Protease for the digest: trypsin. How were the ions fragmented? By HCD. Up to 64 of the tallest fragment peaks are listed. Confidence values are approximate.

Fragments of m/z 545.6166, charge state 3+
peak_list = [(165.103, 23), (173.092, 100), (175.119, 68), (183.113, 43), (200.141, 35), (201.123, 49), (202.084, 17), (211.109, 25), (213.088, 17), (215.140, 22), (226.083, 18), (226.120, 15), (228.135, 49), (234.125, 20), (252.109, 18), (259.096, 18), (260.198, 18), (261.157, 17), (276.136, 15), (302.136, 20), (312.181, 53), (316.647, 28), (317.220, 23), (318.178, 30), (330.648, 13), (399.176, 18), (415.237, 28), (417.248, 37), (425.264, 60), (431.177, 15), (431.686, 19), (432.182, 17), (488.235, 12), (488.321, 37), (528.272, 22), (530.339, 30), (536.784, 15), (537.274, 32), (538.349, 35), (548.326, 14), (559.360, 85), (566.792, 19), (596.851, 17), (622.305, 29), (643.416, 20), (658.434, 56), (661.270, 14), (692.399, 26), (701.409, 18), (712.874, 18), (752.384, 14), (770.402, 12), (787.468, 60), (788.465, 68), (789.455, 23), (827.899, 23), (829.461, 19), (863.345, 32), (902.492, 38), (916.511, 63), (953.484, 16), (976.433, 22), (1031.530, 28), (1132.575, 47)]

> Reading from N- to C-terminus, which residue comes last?
Arginine, symbol R.

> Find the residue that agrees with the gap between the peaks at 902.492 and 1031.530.
The residue matching the gap of 129.038 is glutamate (E), residue mass 129.043.

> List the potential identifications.
LNFQTENSYILHR
ID confidence: confident, 99%

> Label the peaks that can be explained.
175.119: y1
312.181: y2
425.264: y3
538.349: y4
701.409: y5
902.492: y7
1031.530: y8
1132.575: y9
566.792: y9(2+)
228.135: b2
622.305: y10-17(2+)
211.109: b2-17
200.141: a2

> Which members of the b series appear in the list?
b2.

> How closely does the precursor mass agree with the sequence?
A theoretical m/z of 545.6144 puts the error at +4.1 ppm.

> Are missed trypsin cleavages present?
No missed cleavages.